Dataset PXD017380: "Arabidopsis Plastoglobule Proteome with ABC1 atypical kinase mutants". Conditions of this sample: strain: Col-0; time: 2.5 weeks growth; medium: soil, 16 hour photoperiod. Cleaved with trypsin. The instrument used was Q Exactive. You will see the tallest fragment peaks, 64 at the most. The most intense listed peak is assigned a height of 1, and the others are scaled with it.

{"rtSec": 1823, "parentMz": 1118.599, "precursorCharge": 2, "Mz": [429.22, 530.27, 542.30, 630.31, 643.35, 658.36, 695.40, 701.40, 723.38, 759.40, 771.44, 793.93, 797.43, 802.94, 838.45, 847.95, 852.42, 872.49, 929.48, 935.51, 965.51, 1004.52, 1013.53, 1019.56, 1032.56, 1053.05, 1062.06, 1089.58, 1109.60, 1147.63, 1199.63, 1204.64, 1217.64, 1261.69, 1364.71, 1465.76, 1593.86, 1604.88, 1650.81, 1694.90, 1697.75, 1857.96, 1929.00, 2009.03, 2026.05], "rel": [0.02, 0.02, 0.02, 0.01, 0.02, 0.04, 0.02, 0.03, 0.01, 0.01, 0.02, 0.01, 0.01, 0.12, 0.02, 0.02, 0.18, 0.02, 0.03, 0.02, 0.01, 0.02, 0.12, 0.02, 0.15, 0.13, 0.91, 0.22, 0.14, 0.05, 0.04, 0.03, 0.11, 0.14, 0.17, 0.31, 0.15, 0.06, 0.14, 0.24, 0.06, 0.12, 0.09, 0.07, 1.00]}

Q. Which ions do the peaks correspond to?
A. 542.30 = b5; 643.35 = b6; 658.36 = PPAYTK internal; 701.40 = y6; 759.40 = b14-H2O²⁺; 771.44 = b7; 797.43 = y14²⁺; 838.45 = y7; 847.95 = y15²⁺; 872.49 = b8; 929.48 = y16²⁺; 935.51 = y8; 1004.52 = y18-H2O²⁺; 1013.53 = y18²⁺; 1019.56 = b9; 1032.56 = y9; 1053.05 = y19-H2O²⁺; 1062.06 = y19²⁺; 1089.58 = y10; 1109.60 = p-H2O²⁺; 1147.63 = b10; 1199.63 = y11-H2O; 1204.64 = b11; 1217.64 = y11; 1364.71 = y12; 1465.76 = y13; 1593.86 = y14; 1694.90 = y15; 1857.96 = y16; 1929.00 = y17; 2009.03 = y18-NH3; 2026.05 = y18

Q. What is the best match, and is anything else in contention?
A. IPPAYTKTFQGPPHGIQVER - 0.99

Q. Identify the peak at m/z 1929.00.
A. mz=1929.00; ion=y17; description=the last 17 residues (AYTKTFQGPPHGIQVER), charge 1+

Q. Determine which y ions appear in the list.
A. y6, y7, y8, y9, y10, y11, y12, y13, y14, y15, y16, y17, y18 and y19.

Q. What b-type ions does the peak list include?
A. b5, b6, b7, b8, b9, b10 and b11.